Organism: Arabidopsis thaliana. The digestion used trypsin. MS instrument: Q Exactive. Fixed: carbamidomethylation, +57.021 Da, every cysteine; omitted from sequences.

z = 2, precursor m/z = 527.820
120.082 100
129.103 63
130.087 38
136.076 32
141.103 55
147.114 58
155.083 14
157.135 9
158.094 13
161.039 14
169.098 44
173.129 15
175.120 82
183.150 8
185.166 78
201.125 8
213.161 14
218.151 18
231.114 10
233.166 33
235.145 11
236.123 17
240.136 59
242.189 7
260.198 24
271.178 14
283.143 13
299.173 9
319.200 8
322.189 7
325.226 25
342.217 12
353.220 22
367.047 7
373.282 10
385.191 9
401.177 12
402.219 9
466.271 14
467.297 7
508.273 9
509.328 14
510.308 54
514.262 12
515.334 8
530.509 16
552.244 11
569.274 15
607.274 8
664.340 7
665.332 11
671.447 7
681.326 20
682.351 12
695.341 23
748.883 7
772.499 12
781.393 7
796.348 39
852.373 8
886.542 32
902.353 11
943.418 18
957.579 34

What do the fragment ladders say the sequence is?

The precursor appears at m/z 527.820 with charge 2+; its neutral mass is 1053.625 Da.

For the y series, read from the C-terminus and start from water plus a proton (19.018):
y1 147.114: +128.096 = K
y2 260.198: +113.084 = L/I
y3 373.282: +113.084 = L/I
y ion 671.447: +298.165 = residues not identified by this step
y ion 772.499: +101.052 = T
y ion 886.542: +114.043 = N
y ion 957.579: +71.037 = A
From the final y ion to the whole peptide (MH+): 97.05 = P

b series, read from the N-terminus, starting from a proton (1.007):
b2 169.098: +168.091 = a gap (could be A + P, in either order)
b3 283.143: +114.045 = N
b ion 569.274: +286.131 = residues not identified by this step
b ion 682.351: +113.077 = L/I
Delta mass, final b ion to full peptide (MH+ minus water): 354.27 = residues not identified by this step

From b 569.274, y 671.447 and the neutral mass: 185.08 = a gap (could be A + N, or G + Q, in either order)

Combined: PANT[185.08]LLLK. These steps give only the mass of each gap. Mass does not tell L from I, so L stands for either.

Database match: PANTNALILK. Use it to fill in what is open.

- NA: calculated 185.080, observed 185.08
Total: 1053.618 Da calculated, 1053.625 Da from the precursor.

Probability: 99%
Ions assigned: y1-H2O 129.103 | y1-NH3 130.087 | a2 141.103 | y1 147.114 | b2 169.098 | y2-H2O 242.189 | y2 260.198 | b3 283.143 | int(NAL) 299.173 | y3 373.282 | b6-NH3 552.244 | b6 569.274 | b7-H2O 664.340 | b7-NH3 665.332 | y6 671.447 | b7 682.351 | y7 772.499 | y8 886.542 | y9 957.579